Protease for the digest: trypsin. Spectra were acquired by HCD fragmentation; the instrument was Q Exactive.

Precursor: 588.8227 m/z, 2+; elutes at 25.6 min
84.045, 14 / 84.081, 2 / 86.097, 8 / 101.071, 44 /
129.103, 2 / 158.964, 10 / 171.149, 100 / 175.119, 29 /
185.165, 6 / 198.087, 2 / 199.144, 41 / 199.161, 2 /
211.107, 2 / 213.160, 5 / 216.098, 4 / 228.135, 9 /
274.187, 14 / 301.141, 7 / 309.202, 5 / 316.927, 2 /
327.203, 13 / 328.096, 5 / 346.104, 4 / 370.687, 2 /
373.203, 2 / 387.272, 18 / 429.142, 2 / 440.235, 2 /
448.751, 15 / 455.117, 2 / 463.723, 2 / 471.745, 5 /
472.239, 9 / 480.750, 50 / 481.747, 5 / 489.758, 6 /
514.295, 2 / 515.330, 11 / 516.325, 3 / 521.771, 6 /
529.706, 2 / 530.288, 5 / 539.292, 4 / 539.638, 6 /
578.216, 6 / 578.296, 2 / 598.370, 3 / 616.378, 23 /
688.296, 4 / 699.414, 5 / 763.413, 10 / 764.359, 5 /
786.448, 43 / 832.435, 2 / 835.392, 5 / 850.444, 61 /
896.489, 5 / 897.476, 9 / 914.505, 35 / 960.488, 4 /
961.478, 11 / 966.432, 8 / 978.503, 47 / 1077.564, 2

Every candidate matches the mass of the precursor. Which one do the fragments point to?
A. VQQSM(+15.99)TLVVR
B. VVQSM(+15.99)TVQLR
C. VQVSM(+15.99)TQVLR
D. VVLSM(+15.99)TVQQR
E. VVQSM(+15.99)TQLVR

Option E. Per candidate, the matched b and y ions number 5 for A, 11 for B, 10 for C, 6 for D and 13 for E.

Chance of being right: 0.99
Assignments: 171.149 [a2], 850.444 [y7], 480.750 [y8-H2O 2+], 978.503 [y8], 101.071 [imm(Q)], 786.448 [y7-CH4SO], 199.144 [b2], 914.505 [y8-CH4SO], 175.119 [y1], 616.378 [y5], 387.272 [y3], 84.045 [imm(Q-NH3)], 274.187 [y2], 327.203 [b3], 961.478 [y8-NH3], 515.330 [y4], 763.413 [y6], 228.135 [internal VQ], 86.097 [imm(L/I)], 489.758 [y8 2+], 185.165 [internal LV-CO], 530.288 [y9-H2O 2+], 699.414 [y6-CH4SO], 213.160 [internal LV], 216.098 [internal QS], 539.292 [y9 2+], 960.488 [y8-H2O], 598.370 [y5-H2O], 198.087 [internal QS-H2O], 373.203 [y6-H2O 2+], 832.435 [y7-H2O], 1077.564 [y9]